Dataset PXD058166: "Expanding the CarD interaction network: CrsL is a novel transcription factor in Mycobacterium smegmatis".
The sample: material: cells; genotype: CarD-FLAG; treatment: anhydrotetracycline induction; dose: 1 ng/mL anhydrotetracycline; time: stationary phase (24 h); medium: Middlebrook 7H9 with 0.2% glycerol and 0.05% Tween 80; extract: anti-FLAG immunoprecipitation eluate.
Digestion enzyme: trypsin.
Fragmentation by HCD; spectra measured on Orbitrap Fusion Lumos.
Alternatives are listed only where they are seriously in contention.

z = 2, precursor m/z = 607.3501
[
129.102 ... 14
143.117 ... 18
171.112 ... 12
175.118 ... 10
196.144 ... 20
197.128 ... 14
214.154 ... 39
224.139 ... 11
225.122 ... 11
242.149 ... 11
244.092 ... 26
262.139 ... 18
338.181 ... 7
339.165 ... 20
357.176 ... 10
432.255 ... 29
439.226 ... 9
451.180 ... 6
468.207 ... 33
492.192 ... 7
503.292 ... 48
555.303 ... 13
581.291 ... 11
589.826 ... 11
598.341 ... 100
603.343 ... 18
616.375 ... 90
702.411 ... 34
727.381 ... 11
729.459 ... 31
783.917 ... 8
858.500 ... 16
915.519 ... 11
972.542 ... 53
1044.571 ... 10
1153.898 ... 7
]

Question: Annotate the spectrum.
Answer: 175.118 (y1); 214.154 (a2); 224.139 (b2-H2O); 225.122 (b2-NH3); 242.149 (b2); 244.092 (int(NE)); 338.181 (b3-H2O); 339.165 (b3-NH3); 357.176 (int(INE)); 432.255 (y4); 468.207 (b4-NH3); 503.292 (y5); 581.291 (b5-NH3); 598.341 (p-H2O++); 616.375 (y6); 729.459 (y7); 858.500 (y8); 972.542 (y9)

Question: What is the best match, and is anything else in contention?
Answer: QINEILAGSLR [99%]

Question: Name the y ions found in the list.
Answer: y1, y4, y5, y6, y7, y8 and y9.

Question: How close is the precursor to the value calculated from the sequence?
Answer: The error is +2.5 ppm relative to the theoretical m/z of 607.3486.

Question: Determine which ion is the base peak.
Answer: Peak m/z 598.341 -> p-H2O++: the whole peptide after loss of water.